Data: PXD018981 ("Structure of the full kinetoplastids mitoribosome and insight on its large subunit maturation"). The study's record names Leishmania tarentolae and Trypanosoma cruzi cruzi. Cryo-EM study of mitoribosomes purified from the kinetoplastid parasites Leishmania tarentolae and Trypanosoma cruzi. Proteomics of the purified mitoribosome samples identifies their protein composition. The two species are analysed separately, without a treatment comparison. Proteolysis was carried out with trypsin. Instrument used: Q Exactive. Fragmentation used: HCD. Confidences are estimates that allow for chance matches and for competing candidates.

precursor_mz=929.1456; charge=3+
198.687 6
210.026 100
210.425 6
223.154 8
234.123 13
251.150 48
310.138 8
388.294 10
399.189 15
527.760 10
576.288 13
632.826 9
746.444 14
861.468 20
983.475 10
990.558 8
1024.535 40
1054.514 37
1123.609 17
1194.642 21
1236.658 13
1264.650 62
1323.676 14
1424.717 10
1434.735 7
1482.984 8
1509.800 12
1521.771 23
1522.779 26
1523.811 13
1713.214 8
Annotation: a2 = 223.154; b2 = 251.150; y3 = 388.294; int(PTEA) = 399.189; b10++ = 527.760; b11++ = 576.288; b12++ = 632.826; y6 = 746.444; y7 = 861.468; b9 = 983.475; y8 = 1024.535; b10 = 1054.514; y9 = 1123.609; y10 = 1194.642; a12 = 1236.658; b12 = 1264.650; y11 = 1323.676; y12 = 1424.717; y13 = 1521.771; y13 M+1 = 1522.779
Top hit: LHTAGRTDMAPLPTEAVYDTEQLKK (confidence 0.99)
Mods: none | Chemical formula: C121H197N33O40S | Calculated monoisotopic mass: 2784.4116 Da | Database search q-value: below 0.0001 | From protein: pyruvate dehydrogenase (acetyl-transferring) (LtaPh_1813400, A0A640KF87) | Residues: 25-49